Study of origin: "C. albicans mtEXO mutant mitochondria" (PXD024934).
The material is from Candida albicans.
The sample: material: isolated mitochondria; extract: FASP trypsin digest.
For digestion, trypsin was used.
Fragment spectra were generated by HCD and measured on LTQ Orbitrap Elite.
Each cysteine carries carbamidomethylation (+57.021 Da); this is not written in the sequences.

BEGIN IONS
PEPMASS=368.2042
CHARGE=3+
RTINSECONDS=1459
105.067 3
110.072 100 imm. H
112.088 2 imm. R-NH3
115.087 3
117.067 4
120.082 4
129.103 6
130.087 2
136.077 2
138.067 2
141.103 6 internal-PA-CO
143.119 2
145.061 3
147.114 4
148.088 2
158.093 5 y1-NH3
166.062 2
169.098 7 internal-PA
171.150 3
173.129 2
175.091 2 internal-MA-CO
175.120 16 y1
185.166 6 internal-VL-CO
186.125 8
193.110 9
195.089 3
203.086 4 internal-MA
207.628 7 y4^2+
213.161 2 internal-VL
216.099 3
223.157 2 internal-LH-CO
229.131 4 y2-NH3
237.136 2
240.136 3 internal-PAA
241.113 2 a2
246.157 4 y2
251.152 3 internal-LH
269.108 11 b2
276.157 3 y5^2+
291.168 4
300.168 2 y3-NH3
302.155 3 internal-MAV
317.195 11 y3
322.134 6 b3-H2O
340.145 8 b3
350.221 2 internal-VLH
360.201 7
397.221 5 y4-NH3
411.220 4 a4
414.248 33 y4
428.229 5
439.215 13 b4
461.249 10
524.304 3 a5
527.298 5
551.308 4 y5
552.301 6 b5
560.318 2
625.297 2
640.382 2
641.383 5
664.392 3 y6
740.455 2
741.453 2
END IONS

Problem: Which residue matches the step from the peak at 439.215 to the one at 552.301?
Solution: The spacing comes out at 113.086. That corresponds to leucine or isoleucine (L/I), residue mass 113.084.

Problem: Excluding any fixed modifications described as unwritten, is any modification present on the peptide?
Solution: No, none.

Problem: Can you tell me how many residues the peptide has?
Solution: Length: 10 residues.

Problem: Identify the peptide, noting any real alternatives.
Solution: HMAVLHPAAR (prob. 0.99)

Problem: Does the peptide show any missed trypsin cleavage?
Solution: It has none.

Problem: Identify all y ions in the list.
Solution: y1, y2, y3, y4, y5 and y6.

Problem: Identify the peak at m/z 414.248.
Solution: m/z 414.248: y4, the last 4 residues (PAAR), charge 1+.